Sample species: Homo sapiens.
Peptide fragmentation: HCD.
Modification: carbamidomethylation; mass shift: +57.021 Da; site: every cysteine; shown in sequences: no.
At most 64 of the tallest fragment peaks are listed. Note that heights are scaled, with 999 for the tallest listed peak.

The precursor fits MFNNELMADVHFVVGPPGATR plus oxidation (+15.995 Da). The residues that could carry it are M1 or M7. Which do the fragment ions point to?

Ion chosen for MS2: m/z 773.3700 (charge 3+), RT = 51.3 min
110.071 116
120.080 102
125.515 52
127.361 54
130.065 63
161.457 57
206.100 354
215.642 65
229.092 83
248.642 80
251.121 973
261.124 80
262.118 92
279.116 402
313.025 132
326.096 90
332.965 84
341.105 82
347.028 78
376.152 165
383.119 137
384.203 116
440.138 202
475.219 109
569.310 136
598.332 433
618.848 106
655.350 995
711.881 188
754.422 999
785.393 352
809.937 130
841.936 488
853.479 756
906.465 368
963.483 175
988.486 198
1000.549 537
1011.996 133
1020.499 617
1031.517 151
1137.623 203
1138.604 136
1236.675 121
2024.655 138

Putting the modification on M7 matches b2 at 279.116, y16^2 at 841.936 and y19^2 at 1020.499; putting it on M1 does not. Result: site M7, MFNNELM[Oxidation]ADVHFVVGPPGATR.

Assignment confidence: 99%
Assignments: imm H = 110.071 | imm F = 120.080 | int. NN = 229.092 | a2 = 251.121 | int. LM[Oxidation] = 261.124 | int. FN = 262.118 | b2 = 279.116 | int. VHF = 384.203 | y11^2 = 569.310 | y6 = 598.332 | y12^2 = 618.848 | y7 = 655.350 | y14^2 = 711.881 | y8 = 754.422 | y15^2 = 785.393 | y16-CH4SO^2 = 809.937 | y16^2 = 841.936 | y9 = 853.479 | y17^2 = 906.465 | y18^2 = 963.483 | y10 = 1000.549 | y19-NH3^2 = 1011.996 | y19^2 = 1020.499 | y11 = 1137.623 | y12 = 1236.675